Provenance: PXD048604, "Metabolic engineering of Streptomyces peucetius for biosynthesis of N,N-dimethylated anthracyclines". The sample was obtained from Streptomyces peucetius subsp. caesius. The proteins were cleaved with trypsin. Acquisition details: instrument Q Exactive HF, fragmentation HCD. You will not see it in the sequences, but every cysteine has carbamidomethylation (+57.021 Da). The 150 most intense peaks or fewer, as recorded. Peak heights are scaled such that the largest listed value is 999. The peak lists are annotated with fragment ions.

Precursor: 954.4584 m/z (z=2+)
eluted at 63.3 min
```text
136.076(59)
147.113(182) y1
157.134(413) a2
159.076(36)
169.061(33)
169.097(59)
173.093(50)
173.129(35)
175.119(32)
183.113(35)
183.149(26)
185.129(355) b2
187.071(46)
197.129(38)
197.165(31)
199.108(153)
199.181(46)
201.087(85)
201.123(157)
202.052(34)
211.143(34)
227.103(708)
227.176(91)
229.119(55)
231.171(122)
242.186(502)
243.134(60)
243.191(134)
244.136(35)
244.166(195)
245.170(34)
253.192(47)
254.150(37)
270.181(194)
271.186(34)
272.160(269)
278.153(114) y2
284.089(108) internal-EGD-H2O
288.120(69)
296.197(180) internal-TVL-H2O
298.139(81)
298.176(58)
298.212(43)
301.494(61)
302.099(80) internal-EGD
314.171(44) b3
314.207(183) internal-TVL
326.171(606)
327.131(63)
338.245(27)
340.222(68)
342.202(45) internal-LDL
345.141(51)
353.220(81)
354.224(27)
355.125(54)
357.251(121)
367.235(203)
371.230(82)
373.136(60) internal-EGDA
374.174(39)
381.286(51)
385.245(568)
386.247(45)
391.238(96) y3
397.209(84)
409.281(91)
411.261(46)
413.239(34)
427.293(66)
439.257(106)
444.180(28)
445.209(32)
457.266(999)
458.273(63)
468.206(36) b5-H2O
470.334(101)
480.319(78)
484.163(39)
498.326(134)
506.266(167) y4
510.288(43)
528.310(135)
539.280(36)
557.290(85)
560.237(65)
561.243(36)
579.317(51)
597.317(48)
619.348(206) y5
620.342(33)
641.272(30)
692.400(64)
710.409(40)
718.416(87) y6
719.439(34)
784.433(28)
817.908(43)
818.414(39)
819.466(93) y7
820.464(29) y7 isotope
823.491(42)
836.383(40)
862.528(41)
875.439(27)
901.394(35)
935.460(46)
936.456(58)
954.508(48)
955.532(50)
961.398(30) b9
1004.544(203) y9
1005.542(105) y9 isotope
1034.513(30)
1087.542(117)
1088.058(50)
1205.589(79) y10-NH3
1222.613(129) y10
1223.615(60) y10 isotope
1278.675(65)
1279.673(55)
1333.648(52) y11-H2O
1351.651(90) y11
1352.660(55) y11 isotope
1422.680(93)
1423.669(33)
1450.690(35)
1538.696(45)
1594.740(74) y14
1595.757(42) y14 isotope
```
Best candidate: ALEGDAEW[Dioxidation]GQTVLDLMK
Probability correct: 90%
Molecular formula: C82H130N20O30S | Error: +2.1 ppm | Explained intensity: 26% | Species: Streptomyces peucetius | Precursor neutral mass: 1906.902 Da | Order taken from the database: A1-L2, G4-A6